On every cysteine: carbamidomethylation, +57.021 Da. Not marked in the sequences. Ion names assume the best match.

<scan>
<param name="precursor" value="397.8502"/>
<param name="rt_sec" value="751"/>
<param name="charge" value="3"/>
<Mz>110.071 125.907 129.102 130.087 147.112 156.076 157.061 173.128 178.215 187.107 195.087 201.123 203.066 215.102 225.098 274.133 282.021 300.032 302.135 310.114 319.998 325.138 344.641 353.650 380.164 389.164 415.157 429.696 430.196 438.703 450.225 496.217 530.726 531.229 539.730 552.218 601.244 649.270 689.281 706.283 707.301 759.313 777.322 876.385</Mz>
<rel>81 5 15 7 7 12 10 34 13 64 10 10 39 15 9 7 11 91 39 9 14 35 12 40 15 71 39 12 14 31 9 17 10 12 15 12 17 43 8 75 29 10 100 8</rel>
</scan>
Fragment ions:
* 415.157 = y4
* 552.218 = y5
* 649.270 = y6
* 325.138 = y6++
* 706.283 = y7
* 353.650 = y7++
* 777.322 = y8
* 389.164 = y8++
* 876.385 = y9
* 438.703 = y9++
* 496.217 = y10++
* 539.730 = y11++
* 201.123 = b2
* 225.098 = y2-H2O
* 344.641 = y7-H2O++
* 759.313 = y8-H2O
* 380.164 = y8-H2O++
* 429.696 = y9-H2O++
* 530.726 = y11-H2O++
* 173.128 = a2
* 187.107 = internal DV-CO
* 195.087 = internal HG
* 203.066 = internal SD
* 215.102 = internal DV
* 302.135 = internal SDV
* 310.114 = internal HGD
* 110.071 = immonium H
* 531.229 = y11-H2O++ isotope
Putative peptide: ISDVAGPHGDHS
Reliability: 99%
Runners-up: none
Elemental formula: C49H74N16O19 | Error: -2.4 ppm | Intensity explained: 76% | Bond coverage: 8 of 11 | Observed mass: 1190.529 Da | Residues the ladder does not order: G9-S12

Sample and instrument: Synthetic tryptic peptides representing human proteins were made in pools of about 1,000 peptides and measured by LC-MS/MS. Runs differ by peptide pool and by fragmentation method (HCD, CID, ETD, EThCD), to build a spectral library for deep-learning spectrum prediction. Conditions of this sample: run type: standard; material: synthetic tryptic peptide pool. These are HCD spectra acquired on Orbitrap Fusion ETD. These are synthetic peptides, not a digest.